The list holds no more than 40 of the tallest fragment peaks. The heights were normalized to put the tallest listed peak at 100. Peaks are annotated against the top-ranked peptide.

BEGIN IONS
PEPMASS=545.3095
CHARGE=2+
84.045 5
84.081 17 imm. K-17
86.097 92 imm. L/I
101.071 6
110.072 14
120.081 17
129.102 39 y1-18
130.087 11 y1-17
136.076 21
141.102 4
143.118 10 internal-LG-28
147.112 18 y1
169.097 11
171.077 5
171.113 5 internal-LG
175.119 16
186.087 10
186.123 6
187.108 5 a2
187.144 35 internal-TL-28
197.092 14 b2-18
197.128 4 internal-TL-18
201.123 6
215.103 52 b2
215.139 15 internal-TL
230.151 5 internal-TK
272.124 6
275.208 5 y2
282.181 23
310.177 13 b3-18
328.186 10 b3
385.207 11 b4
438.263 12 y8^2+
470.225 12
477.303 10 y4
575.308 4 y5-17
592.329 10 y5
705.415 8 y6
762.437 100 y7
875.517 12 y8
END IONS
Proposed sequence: [Acetyl]-ATLGLDTTKK - confident, 99%
Modified residues: acetylation on the N-terminus
Precursor error: -3.0 ppm
Share of listed intensity explained: 76%
Cleavages seen: 7 of 9
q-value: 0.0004
Observed mass: 1088.604 Da
Stretches of unproven order: A1-T2

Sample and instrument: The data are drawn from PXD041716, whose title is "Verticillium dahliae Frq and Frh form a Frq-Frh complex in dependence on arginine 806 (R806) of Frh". Sample species: Verticillium dahliae JR2. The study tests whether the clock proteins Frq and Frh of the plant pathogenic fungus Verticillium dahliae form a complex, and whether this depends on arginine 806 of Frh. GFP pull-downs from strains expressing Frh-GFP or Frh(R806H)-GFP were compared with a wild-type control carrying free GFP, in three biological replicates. Conditions of this sample: strain: JR2; material: mycelium; medium: simulated xylem medium; time: 2 days; extract: GFP pull-down eluate. Peptides were generated by digestion with trypsin. Mass spectrometer used: Q Exactive HF. Fragment m/z values are singly charged equivalents where a charge could be assigned, and as recorded otherwise.